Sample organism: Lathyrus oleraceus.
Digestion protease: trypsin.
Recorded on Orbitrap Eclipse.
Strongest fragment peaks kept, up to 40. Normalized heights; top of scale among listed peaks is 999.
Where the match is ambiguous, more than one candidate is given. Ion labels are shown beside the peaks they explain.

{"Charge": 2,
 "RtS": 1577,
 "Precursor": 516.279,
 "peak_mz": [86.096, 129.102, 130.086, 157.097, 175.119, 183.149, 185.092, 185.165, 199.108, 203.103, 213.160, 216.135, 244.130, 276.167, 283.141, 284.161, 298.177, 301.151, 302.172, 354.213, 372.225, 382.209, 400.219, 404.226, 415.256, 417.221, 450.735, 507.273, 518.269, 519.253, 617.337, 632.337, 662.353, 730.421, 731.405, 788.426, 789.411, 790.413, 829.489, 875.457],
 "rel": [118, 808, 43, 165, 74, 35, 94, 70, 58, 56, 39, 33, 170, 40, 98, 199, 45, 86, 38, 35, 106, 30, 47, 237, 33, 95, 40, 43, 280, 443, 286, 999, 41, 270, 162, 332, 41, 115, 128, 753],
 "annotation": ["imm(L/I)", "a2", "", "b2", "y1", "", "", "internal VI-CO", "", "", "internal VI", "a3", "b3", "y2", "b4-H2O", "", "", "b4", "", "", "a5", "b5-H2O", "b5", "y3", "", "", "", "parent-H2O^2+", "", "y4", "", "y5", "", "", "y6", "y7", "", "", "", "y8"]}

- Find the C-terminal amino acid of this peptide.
  Arginine, i.e. R.

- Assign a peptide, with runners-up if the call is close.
  GVSGVIDQTR
Reliability: high
Likely co-fragmented peptide: TTVLVTGAGGR (2+, m/z 516.30): b2 203.103, b3 302.172, b4 415.256, y5 417.221, y6 518.269, y7 617.337, y8 730.421, y9 829.489